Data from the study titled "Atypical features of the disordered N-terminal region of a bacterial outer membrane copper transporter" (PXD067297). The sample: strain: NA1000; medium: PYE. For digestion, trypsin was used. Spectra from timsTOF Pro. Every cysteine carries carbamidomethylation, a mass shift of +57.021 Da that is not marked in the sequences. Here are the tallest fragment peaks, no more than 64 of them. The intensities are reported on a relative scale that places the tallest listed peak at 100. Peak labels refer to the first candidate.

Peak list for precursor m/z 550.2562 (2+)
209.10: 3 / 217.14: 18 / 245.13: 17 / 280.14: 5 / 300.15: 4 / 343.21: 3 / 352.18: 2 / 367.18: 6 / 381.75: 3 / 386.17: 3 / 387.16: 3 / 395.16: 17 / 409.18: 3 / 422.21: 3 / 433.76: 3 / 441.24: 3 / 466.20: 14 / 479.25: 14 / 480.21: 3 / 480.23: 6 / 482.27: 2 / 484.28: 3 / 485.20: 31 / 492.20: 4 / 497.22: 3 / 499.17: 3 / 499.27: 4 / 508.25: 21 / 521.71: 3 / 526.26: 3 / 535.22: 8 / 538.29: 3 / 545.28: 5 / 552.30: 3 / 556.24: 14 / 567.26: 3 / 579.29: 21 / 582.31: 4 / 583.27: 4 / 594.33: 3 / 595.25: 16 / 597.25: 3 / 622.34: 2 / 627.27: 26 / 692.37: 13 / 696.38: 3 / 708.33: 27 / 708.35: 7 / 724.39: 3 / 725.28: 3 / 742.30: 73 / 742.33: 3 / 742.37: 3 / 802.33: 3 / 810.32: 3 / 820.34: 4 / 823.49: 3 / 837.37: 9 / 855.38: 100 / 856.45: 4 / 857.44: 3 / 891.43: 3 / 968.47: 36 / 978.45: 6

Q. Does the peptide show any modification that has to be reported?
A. The answer is no.

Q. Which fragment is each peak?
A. 485.20 (y4) | 556.24 (y5 +A) | 627.27 (y6 +A) | 742.30 (y7 +D) | 855.38 (y8 +I) | 968.47 (y9 +L) | 245.13 (b2 +ML) | 837.37 (y8-H2O) | 217.14 (a2) | 209.10 (internal AH) | 300.15 (internal IDA) | 409.18 (internal AHAE)

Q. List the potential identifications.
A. MLIDAAHAEE
Estimated probability: 0.99

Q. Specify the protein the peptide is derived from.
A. Ribonuclease E (rne, A0A0H3CAR6), residues 5 to 14.

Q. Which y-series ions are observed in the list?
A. y4, y5, y6, y7, y8 and y9.